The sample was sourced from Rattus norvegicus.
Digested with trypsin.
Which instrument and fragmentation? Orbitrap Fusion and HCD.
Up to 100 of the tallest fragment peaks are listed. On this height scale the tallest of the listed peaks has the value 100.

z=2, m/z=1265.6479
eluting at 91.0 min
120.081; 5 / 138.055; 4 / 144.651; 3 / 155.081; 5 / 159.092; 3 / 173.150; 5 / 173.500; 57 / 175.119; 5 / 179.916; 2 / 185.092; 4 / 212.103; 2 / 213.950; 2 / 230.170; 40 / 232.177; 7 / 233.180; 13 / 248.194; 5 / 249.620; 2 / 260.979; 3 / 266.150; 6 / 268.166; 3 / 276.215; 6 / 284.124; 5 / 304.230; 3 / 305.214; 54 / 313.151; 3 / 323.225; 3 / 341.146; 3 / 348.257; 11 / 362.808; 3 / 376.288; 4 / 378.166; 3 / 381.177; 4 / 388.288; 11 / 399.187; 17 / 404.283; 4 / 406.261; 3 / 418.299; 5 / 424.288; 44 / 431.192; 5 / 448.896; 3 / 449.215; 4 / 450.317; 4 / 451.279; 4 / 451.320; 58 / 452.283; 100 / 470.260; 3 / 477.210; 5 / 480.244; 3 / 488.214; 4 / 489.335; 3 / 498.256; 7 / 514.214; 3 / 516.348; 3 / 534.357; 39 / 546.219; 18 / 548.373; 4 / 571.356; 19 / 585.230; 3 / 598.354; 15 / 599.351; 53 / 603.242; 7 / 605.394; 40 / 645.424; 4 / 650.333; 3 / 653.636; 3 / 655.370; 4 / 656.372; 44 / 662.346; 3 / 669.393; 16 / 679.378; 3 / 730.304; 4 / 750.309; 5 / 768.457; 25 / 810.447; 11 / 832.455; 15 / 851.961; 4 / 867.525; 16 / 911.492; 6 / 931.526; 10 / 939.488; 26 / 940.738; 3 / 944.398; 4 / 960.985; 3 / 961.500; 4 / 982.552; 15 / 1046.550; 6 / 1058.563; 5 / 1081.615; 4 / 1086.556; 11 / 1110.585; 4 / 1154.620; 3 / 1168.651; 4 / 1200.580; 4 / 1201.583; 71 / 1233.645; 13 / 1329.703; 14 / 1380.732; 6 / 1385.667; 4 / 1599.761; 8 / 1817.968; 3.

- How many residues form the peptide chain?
  Number of residues: 17.

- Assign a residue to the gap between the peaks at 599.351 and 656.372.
  Here the gap is 57.021, a match for glycine (G) with its residue mass of 57.021.

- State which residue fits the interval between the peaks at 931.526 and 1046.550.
  The observed gap, 115.024, agrees with the residue mass of aspartate (D), 115.027.

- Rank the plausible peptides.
  1. [+304.2071]-FFGPGEFDPSVDVYAM[+15.9949]K[+304.2071] 0.99

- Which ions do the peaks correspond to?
  451.32 [y1], 598.35 [y2], 669.39 [y3], 832.46 [y4], 931.53 [y5], 1046.55 [y6], 1329.70 [y9], 452.28 [b1], 599.35 [b2], 656.37 [b3], 810.45 [b5], 939.49 [b6], 1086.56 [b7], 1201.58 [b8], 1385.67 [b10], 1599.76 [b12], 534.36 [y2-64], 605.39 [y3-64], 768.46 [y4-64], 867.53 [y5-64], 982.55 [y6-64], 1081.62 [y7-64], 1168.65 [y8-64], 1380.73 [y10-64], 424.29 [a1], 571.36 [a2], 911.49 [a6], 1058.56 [a7], 1233.65 [precursor-64^2], 155.08 [internal GP], 185.09 [internal PS], 212.10 [internal GPG], 284.12 [internal PGE], 341.15 [internal GPGE], 378.17 [internal DVY], 399.19 [internal DPSV], 431.19 [internal PGEF], 498.26 [internal PSVDV], 546.22 [internal PGEFD], 120.08 [immonium F], 305.21 [intact tag]